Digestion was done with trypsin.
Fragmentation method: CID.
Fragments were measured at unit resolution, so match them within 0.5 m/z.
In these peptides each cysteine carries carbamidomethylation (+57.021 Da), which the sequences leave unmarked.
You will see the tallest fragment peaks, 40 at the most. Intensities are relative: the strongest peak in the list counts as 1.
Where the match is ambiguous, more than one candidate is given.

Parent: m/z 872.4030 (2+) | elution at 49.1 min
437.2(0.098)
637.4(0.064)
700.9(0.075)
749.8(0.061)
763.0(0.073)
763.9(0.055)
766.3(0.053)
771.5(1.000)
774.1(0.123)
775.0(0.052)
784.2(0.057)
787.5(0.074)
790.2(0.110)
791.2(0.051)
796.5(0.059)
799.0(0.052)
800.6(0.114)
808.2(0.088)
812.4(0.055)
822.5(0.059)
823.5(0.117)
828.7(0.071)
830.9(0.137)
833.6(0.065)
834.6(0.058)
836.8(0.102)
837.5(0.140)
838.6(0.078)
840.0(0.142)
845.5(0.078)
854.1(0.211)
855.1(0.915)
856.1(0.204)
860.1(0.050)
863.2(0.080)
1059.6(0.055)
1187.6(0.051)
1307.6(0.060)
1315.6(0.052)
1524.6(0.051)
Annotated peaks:
437.2: y3+
637.4: y5+
800.6: y6+
1059.6: y8+
1187.6: y9+
1315.6: y10+
771.5: y12++
845.5: b7+
1307.6: b11+
Proposed peptides:
1. SDPEQQCVYTVYVR	firm, 99%
Explained intensity: 31%; Cleavages seen: 8 of 13; Precursor neutral mass: 1742.791 Da; Termini: one end was not made by the enzyme